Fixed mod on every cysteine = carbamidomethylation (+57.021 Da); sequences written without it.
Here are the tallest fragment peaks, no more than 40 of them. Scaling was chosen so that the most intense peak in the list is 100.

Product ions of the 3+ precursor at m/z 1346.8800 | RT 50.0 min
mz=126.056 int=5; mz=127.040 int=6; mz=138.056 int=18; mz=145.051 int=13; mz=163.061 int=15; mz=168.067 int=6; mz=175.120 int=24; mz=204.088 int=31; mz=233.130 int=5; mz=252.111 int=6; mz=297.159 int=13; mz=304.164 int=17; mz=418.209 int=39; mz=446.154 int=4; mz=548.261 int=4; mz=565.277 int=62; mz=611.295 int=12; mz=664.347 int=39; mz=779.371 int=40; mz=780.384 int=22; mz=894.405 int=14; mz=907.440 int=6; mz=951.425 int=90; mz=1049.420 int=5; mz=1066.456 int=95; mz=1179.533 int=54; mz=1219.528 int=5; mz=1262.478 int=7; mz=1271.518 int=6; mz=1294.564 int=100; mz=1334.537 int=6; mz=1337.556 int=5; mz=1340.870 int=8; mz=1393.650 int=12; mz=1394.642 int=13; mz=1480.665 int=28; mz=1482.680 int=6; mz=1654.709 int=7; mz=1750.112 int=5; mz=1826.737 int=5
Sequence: DNCPYVHNPAQIDTDNN(+0.98)GEGDACSVDIDGDDVFNER
Posterior probability: 50%
Other candidates: DN(+0.98)CPYVHNPAQIDTDNNGEGDACSVDIDGDDVFNER 10%; DNCPYVHNPAQIDTDN(+0.98)NGEGDACSVDIDGDDVFNER 10%; DNCPYVHN(+0.98)PAQIDTDNNGEGDACSVDIDGDDVFNER 5%
The doubt is over which residue is modified.
Measured neutral mass: 4037.618 Da
Peaks accounted for for the first candidate:
m/z 1294.564: y11+
m/z 1066.456: y9+
m/z 951.425: y8+
m/z 565.277: y4+
m/z 1179.533: y10+
m/z 779.371: y6+
m/z 664.347: y5+
m/z 418.209: y3+
m/z 1480.665: y13+
m/z 175.120: y1+
m/z 304.164: y2+
m/z 894.405: y7+
m/z 297.159: internal PAQ
m/z 1394.642: y12+ M+1
m/z 1393.650: y12+
m/z 611.295: internal PYVHN
m/z 1340.870: precursor-H2O+++
m/z 252.111: internal HN
m/z 1049.420: y9-NH3+
m/z 446.154: internal DTDN

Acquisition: The sample comes from Homo sapiens. Fragmentation by HCD.